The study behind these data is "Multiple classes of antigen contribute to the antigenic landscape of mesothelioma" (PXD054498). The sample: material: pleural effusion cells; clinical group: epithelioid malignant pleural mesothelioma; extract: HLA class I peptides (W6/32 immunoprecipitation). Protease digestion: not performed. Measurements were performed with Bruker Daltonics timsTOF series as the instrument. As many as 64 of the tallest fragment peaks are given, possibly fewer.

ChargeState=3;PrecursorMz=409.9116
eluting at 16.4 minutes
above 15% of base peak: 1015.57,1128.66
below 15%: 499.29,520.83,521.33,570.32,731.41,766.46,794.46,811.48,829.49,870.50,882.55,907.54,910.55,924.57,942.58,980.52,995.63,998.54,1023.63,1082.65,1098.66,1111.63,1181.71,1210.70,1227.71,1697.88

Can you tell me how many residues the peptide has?
It contains 9 residues.

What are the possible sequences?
{"VIQRKRELW": "high, 99%"}

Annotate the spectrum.
499.29 y7-H2O(2+) | 731.41 y5 | 870.50 y6-NH3 | 882.55 a7 | 910.55 b7 | 995.63 a8 | 998.54 y7-NH3 | 1015.57 y7 | 1023.63 b8 | 1111.63 y8-NH3 | 1128.66 y8 | 1227.71 p

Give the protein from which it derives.
Protein PET100 homolog, mitochondrial (PET100, P0DJ07), residues 34 to 42.

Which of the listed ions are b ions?
b7 and b8.

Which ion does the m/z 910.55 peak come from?
Ion: b7. m/z: 910.55. Corresponds to the first 7 residues (VIQRKRE), charge 1+.

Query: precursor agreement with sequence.
Taking 409.9155 as the calculated m/z, the error equals -9.6 ppm.